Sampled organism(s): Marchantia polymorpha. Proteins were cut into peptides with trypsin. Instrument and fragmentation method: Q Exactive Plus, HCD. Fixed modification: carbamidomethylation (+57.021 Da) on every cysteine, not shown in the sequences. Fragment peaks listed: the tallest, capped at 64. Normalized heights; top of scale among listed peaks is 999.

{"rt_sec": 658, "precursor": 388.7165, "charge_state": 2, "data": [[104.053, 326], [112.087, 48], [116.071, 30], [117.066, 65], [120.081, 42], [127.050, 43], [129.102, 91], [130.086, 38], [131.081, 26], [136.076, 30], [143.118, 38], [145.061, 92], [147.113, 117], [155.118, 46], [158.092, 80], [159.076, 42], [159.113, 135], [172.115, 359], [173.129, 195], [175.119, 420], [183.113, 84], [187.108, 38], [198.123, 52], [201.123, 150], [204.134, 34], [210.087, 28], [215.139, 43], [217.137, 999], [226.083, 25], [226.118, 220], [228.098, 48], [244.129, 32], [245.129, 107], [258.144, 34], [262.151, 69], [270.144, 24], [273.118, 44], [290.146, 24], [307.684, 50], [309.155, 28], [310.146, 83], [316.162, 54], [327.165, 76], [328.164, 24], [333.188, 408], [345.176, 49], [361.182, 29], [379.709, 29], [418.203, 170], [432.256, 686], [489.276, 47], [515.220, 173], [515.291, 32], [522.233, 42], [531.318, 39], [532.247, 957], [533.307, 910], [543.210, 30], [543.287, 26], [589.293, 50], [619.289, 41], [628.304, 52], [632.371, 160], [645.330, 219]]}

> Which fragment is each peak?
175.119 y1 +R; 262.151 y2 +S; 333.188 y3 +A; 432.256 y4 +V; 533.307 y5 +T; 632.371 y6 +V; 145.061 b2 +GS; 244.129 b3 +V; 345.176 b4 +T; 158.092 y1-17; 316.162 y3-17; 307.684 y6-18^2; 127.050 b2-18; 226.118 b3-18; 327.165 b4-18; 117.066 a2; 379.709 p-18^2; 131.081 int. AS-28; 159.076 int. AS; 159.113 int. SV-28; 173.129 int. VT-28; 183.113 int. VT-18; 187.108 int. SV; 201.123 int. VT; 258.144 int. VAS; 112.087 R-17 immonium

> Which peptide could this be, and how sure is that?
GSVTVASR
P(correct): 99%

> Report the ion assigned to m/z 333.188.
m/z 333.188 is due to y3, that is, the last 3 residues (ASR), charge 1+.

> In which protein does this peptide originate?
argininosuccinate synthase (AXG93_2982s1080, A0A176VXQ1), residues 485 to 492 (other genes whose proteins hold it: 1).